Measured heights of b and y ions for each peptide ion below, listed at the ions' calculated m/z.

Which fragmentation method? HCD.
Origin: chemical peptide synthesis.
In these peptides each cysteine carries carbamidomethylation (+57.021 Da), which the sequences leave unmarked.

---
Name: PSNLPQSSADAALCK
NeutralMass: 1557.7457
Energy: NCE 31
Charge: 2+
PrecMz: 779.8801
mz: [147.113, 185.092, 299.135, 307.143, 412.219, 491.265, 562.302, 574.274, 637.330, 677.329, 724.362, 748.366, 835.398, 882.432, 922.430, 1050.488, 1147.541, 1260.625, 1461.700]
rel_int: [55, 16, 100, 30, 33, 3, 17, 14, 4, 8, 5, 7, 14, 1, 24, 20, 92, 2, 6]
label: ["y1", "b2", "b3", "y2", "b4", "y4", "y5", "y11²⁺", "b6", "y6", "b7", "y7", "y8", "b9", "y9", "y10", "y11", "y12", "y14"]

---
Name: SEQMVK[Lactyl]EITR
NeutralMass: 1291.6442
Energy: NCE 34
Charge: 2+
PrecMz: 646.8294
mz: [175.119, 217.082, 276.167, 345.140, 389.251, 409.243, 476.181, 518.293, 575.249, 718.409, 817.478, 948.518, 1076.577]
rel_int: [62, 34, 17, 53, 15, 5, 10, 40, 4, 100, 72, 98, 47]
label: ["y1", "b2", "y2", "b3", "y3", "y6²⁺", "b4", "y4", "b5", "y5", "y6", "y7", "y8"]

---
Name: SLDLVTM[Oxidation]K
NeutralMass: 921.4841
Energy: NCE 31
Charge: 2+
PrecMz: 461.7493
mz: [147.113, 201.123, 294.148, 316.150, 361.691, 395.196, 429.234, 494.264, 607.348, 722.375, 835.459]
rel_int: [48, 100, 23, 35, 4, 41, 20, 32, 19, 92, 1]
label: ["y1", "b2", "y2", "b3", "y6²⁺", "y3", "b4", "y4", "y5", "y6", "y7"]

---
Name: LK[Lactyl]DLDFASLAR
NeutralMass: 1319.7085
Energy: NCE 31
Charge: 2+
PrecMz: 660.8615
mz: [175.119, 246.156, 259.158, 314.207, 329.176, 359.240, 429.234, 446.272, 517.309, 538.287, 542.318, 604.320, 657.345, 664.378, 779.405, 804.414, 875.451, 892.489, 962.483, 1007.516, 1207.632]
rel_int: [71, 5, 7, 53, 5, 9, 34, 16, 12, 5, 2, 4, 7, 31, 30, 3, 3, 33, 7, 100, 6]
label: ["y1", "y2", "y5²⁺", "b2", "b5²⁺", "y3", "b3", "y4", "y5", "b9²⁺", "b4", "y10²⁺", "b5", "y6", "y7", "b6", "b7", "y8", "b8", "y9", "y10"]

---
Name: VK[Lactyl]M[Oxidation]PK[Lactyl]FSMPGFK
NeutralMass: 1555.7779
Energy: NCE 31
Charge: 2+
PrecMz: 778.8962
mz: [147.113, 294.181, 300.192, 351.203, 447.227, 448.255, 507.260, 555.786, 579.296, 629.304, 632.309, 666.328, 729.362, 813.396, 978.496, 1013.512, 1109.537, 1110.565, 1206.590, 1257.601, 1457.717]
rel_int: [12, 7, 100, 5, 25, 63, 5, 16, 11, 7, 3, 14, 7, 17, 2, 10, 1, 80, 1, 12, 1]
label: ["y1", "y2", "b2", "y3", "b3", "y4", "y8²⁺", "y9²⁺", "y5", "y10²⁺", "b10²⁺", "y6", "y11²⁺", "y7", "b7", "y8", "b8", "y9", "b9", "y10", "y11"]

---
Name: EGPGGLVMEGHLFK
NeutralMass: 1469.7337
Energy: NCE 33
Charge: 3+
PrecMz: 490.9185
mz: [147.113, 187.071, 272.666, 294.181, 301.176, 341.146, 398.167, 407.265, 431.218, 480.752, 511.251, 537.294, 544.324, 565.805, 594.316, 601.346, 642.842, 730.388, 741.360, 861.429, 960.497, 1130.603, 1187.624]
rel_int: [61, 6, 5, 23, 9, 4, 3, 15, 10, 14, 4, 5, 11, 4, 8, 39, 3, 67, 2, 100, 29, 3, 6]
label: ["y1", "b2", "y4²⁺", "y2", "y5²⁺", "b4", "b5", "y3", "y7²⁺", "y8²⁺", "b6", "y9²⁺", "y4", "y10²⁺", "y11²⁺", "y5", "y12²⁺", "y6", "b8", "y7", "y8", "y10", "y11"]

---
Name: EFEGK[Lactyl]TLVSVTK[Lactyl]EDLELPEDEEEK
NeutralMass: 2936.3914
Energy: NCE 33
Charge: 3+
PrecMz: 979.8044
mz: [147.113, 276.155, 277.118, 405.198, 438.185, 534.241, 649.268, 778.310, 875.363, 988.447, 1117.490, 1230.574]
rel_int: [7, 8, 17, 6, 7, 5, 11, 3, 100, 27, 26, 8]
label: ["y1", "y2", "b2", "y3", "y7²⁺", "y4", "y5", "y6", "y7", "y8", "y9", "y10"]

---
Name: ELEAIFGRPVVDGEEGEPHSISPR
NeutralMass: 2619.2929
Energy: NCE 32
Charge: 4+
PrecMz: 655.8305
mz: [175.119, 243.134, 272.172, 327.170, 348.693, 359.204, 372.177, 397.219, 443.214, 458.748, 461.741, 472.288, 490.251, 554.773, 556.298, 559.320, 568.944, 639.985, 647.805, 689.008, 696.379, 705.318, 726.703, 750.382, 754.852, 756.888, 793.432, 852.913, 922.474, 959.474, 979.496, 1013.541, 1031.497, 1033.009, 1089.551, 1108.538, 1112.610, 1237.581, 1294.602]
rel_int: [3, 38, 9, 1, 12, 23, 16, 74, 13, 3, 2, 6, 14, 1, 3, 35, 2, 31, 12, 74, 18, 17, 51, 28, 1, 3, 100, 9, 4, 3, 3, 1, 1, 12, 2, 5, 2, 1, 1]
label: ["y1", "b2", "y2", "y9³⁺", "y6²⁺", "y3", "b3", "y7²⁺", "b4", "b8²⁺", "y8²⁺", "y4", "y9²⁺", "y10²⁺", "b5", "y5", "y16³⁺", "y18³⁺", "y12²⁺", "y19³⁺", "y6", "y13²⁺", "y20³⁺", "y21³⁺", "y14²⁺", "b14²⁺", "y7", "y16²⁺", "y8", "y18²⁺", "y9", "b9", "b19²⁺", "y19²⁺", "y20²⁺", "y10", "b10", "y11", "y12"]

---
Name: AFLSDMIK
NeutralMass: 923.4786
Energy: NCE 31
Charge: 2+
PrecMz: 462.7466
mz: [147.113, 219.113, 260.197, 332.197, 353.694, 391.237, 419.229, 427.228, 506.264, 534.256, 593.296, 706.380, 778.380, 853.449]
rel_int: [18, 46, 14, 1, 1, 12, 2, 4, 9, 1, 48, 100, 2, 8]
label: ["y1", "b2", "y2", "b3", "y6²⁺", "y3", "b4", "y7²⁺", "y4", "b5", "y5", "y6", "b7", "y7"]

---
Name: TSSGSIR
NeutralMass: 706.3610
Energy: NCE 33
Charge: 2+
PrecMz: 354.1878
mz: [175.119, 189.087, 260.148, 288.203, 375.235, 432.257]
rel_int: [100, 11, 4, 16, 2, 12]
label: ["y1", "b2", "y5²⁺", "y2", "y3", "y4"]

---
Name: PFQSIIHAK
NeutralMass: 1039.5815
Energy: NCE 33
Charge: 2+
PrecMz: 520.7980
mz: [147.113, 218.150, 245.128, 355.209, 373.187, 412.227, 460.219, 468.293, 472.272, 573.303, 581.377, 668.409, 686.387, 796.468, 823.446, 943.536]
rel_int: [47, 38, 85, 100, 46, 20, 16, 44, 12, 12, 20, 86, 13, 87, 7, 95]
label: ["y1", "y2", "b2", "y3", "b3", "b7²⁺", "b4", "y4", "y8²⁺", "b5", "y5", "y6", "b6", "y7", "b7", "y8"]

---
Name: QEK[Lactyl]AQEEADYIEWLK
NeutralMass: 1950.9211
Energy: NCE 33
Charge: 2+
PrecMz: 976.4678
mz: [147.113, 258.108, 260.197, 446.276, 458.225, 529.262, 575.319, 688.403, 851.466, 966.493, 1037.530, 1166.573, 1295.615, 1423.674, 1494.711, 1694.827]
rel_int: [55, 61, 68, 100, 82, 29, 84, 27, 54, 40, 40, 59, 64, 33, 52, 15]
label: ["y1", "b2", "y2", "y3", "b3", "b4", "y4", "y5", "y6", "y7", "y8", "y9", "y10", "y11", "y12", "y13"]

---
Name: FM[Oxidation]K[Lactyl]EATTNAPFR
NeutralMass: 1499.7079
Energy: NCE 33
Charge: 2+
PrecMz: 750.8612
mz: [175.119, 295.111, 419.240, 490.277, 495.227, 604.320, 705.368, 806.416, 877.453, 1006.495, 1206.611]
rel_int: [55, 25, 44, 16, 24, 23, 33, 58, 85, 87, 100]
label: ["y1", "b2", "y3", "y4", "b3", "y5", "y6", "y7", "y8", "y9", "y10"]

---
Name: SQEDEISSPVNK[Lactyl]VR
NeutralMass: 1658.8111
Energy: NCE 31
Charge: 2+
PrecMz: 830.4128
mz: [175.119, 216.098, 274.187, 345.140, 436.253, 460.167, 474.303, 588.346, 589.210, 658.346, 687.415, 702.294, 784.468, 789.326, 871.500, 958.532, 1071.616, 1200.658, 1315.685, 1444.728]
rel_int: [26, 50, 4, 9, 2, 7, 1, 11, 14, 2, 1, 6, 41, 3, 33, 100, 32, 10, 17, 25]
label: ["y1", "b2", "y2", "b3", "y7²⁺", "b4", "y3", "y4", "b5", "y11²⁺", "y5", "b6", "y6", "b7", "y7", "y8", "y9", "y10", "y11", "y12"]